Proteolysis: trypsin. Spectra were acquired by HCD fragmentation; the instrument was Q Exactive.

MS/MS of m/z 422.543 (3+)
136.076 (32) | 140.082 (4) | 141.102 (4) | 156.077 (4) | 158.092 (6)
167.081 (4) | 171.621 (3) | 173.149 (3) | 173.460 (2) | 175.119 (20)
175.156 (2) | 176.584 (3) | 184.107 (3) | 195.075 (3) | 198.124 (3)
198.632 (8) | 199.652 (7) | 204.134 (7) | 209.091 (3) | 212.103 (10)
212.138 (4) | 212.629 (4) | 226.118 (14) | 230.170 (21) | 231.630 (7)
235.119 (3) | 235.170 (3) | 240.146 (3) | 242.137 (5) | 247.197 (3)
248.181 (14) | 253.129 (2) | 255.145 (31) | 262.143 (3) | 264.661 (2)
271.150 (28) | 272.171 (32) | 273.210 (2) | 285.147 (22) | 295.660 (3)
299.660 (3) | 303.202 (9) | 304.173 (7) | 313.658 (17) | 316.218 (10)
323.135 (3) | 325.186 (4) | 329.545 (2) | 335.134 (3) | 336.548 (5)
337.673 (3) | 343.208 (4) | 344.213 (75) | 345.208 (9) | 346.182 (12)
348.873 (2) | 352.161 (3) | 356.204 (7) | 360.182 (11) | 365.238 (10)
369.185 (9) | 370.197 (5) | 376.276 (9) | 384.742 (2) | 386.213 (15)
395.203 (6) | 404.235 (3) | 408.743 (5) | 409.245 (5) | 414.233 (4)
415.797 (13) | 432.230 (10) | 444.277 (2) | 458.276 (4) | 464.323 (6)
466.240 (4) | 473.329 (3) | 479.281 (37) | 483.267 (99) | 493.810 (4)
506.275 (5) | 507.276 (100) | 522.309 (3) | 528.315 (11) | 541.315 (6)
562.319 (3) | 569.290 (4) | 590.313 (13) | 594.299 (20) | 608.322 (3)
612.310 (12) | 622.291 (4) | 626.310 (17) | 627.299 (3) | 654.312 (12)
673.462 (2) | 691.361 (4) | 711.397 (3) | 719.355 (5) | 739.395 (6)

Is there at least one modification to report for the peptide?
Yes. On the peptide: a TMT 6/10/11-plex tag on the N-terminus and oxidation on M3.

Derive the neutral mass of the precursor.
1264.607 Da, the result of (m/z minus 1.00728) times 3.

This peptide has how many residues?
Peptide length = 8 residues.

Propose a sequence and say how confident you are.
[TMT6plex]-NYM[Oxidation]EPNPR (prob. 99%)

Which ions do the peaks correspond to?
  175.12 y1
  272.17 y2
  386.21 y3
  483.27 y4
  242.14 y4 2+
  612.31 y5
  344.21 b1
  507.28 b2
  654.31 b3
  158.09 y1-NH3
  255.15 y2-NH3
  369.19 y3-NH3
  466.24 y4-NH3
  594.30 y5-H2O
  590.31 b3-CH4SO
  719.36 b4-CH4SO
  316.22 a1
  479.28 a2
  626.31 a3
  184.11 PN-CO internal
  212.10 PN internal
  136.08 imm. Y
  230.17 cleaved tag

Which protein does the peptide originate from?
Proteasome subunit beta type-7-A (PBB1, O23710), residues 227 to 234 (other genes whose proteins hold it: 4).

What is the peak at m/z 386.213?
The peak at m/z 386.213 is y3: the last 3 residues (NPR), charge 1+.

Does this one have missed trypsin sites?
There are none.

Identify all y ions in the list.
y1, y2, y3, y4 and y5.